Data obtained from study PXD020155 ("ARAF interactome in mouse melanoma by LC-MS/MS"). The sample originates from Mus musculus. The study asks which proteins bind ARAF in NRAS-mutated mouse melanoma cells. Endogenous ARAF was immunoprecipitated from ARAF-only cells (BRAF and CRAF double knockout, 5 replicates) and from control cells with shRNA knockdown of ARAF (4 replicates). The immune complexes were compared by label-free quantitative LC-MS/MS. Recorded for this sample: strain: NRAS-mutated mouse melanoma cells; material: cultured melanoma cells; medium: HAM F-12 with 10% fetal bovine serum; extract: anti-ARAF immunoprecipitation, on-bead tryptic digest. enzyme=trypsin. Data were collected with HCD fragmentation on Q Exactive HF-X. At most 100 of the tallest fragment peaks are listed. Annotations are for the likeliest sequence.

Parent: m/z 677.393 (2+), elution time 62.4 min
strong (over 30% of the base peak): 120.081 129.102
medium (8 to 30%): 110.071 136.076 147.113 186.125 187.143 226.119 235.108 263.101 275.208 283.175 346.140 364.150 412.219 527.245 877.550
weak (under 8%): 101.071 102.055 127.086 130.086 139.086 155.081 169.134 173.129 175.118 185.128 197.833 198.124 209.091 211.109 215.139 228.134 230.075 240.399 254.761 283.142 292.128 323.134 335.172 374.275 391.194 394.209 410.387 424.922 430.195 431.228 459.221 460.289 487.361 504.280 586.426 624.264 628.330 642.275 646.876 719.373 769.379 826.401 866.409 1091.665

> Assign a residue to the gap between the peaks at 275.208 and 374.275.
It works out to 99.067, which fits valine (V) (residue mass 99.068).

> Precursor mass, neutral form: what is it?
1352.771 Da, where the mass equals 2 times (m/z − 1.00728).

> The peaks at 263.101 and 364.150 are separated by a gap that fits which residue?
The residue matching the gap of 101.049 is threonine (T), residue mass 101.048.

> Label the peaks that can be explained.
147.113 y1, 275.208 y2, 374.275 y3, 487.361 y4, 586.426 y5, 877.550 y7, 1091.665 y9, 263.101 b2, 364.150 b3, 129.102 y1-H2O, 130.086 y1-NH3, 346.140 b3-H2O, 459.221 b4-H2O, 235.108 a2, 391.194 internal YQV, 504.280 internal IYQV, 101.071 Imm-Q, 120.081 Imm-F, 136.076 Imm-Y

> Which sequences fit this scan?
FDTIYQVLVKK
ID confidence: 99%
Could also be: none